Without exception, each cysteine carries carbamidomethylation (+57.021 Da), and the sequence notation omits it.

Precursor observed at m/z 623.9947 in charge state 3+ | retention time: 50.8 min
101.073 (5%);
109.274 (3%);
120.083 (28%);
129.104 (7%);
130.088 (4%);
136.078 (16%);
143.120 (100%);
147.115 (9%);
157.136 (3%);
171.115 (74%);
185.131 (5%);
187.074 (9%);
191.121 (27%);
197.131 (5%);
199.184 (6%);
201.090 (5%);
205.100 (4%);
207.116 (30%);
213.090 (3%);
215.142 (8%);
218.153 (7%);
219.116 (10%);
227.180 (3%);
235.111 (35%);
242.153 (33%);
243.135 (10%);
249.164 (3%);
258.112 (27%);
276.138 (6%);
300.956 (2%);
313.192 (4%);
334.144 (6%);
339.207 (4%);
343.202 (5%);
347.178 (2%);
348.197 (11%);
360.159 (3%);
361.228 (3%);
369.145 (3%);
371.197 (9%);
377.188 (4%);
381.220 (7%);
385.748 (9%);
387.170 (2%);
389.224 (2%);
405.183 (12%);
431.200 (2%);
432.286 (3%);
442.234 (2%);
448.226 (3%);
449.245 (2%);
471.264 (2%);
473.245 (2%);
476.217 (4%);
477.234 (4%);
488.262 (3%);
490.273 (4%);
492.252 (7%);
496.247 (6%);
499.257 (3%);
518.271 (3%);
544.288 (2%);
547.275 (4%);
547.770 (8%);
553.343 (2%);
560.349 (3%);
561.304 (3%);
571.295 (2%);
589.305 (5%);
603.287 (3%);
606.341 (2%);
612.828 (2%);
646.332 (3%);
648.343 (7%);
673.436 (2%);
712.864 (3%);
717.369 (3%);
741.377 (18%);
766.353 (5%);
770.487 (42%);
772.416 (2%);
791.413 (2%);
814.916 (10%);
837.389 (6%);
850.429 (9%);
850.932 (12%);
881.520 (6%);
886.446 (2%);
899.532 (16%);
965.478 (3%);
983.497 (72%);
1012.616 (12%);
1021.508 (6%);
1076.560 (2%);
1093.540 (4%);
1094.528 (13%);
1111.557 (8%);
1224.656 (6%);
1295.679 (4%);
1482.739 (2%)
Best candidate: AVAFGEALQPDFKDYAK, 99%
Modified residues: none
Intensity explained: 68%
Bond coverage: 13 of 16
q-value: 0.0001
Organism: Brochothrix thermosphacta
Neutral mass: 1868.962 Da
Order not shown by the fragments: A1-V2, D11-K13
Peak labels: 147.115 y1, 218.153 y2, 381.220 y3, 496.247 y4, 886.446 y7, 983.497 y8, 492.252 y8^2, 1111.557 y9, 612.828 y10^2, 1295.679 y11, 648.343 y11^2, 712.864 y12^2, 741.377 y13^2, 814.916 y14^2, 850.429 y15^2, 171.115 b2, 242.153 b3, 389.224 b4, 646.332 b7, 129.104 y1-H2O, 130.088 y1-NH3, 965.478 y8-H2O, 1093.540 y9-H2O, 1094.528 y9-NH3, 547.275 y9-H2O^2, 547.770 y9-NH3^2, 143.120 a2, 361.228 a4, 157.136 AL-CO internal, 185.131 AL internal, 187.074 GE internal, 191.121 AF-CO internal, 201.090 EA internal, 205.100 FG internal, 213.090 PD internal, 219.116 AF internal, 258.112 GEA internal, 276.138 AFG internal, 313.192 ALQ internal, 334.144 FGE internal, 339.207 LQP internal, 360.159 PDF internal, 371.197 GEAL internal, 405.183 AFGE internal, 442.234 EALQ internal, 603.287 PDFKD internal, 766.353 PDFKDY internal, 101.073 immonium Q, 120.083 immonium F, 136.078 immonium Y, 850.932 y15^2 M+1
Likely interfering peptide: AYIEPLQTLAK (2+), giving 235.111 b2, 348.197 b3, 432.286 y4, 560.349 y5, 673.436 y6, 770.487 y7, 899.532 y8, 1012.616 y9

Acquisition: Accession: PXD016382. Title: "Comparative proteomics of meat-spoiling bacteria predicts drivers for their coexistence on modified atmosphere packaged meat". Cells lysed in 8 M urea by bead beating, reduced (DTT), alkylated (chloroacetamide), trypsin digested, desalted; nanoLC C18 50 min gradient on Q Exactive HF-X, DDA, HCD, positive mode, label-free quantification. Sample conditions: material: bacterial cells; medium: meat simulation medium; time: exponential growth phase. Protease: trypsin. Instrument: Q Exactive HF-X (fragmentation by HCD).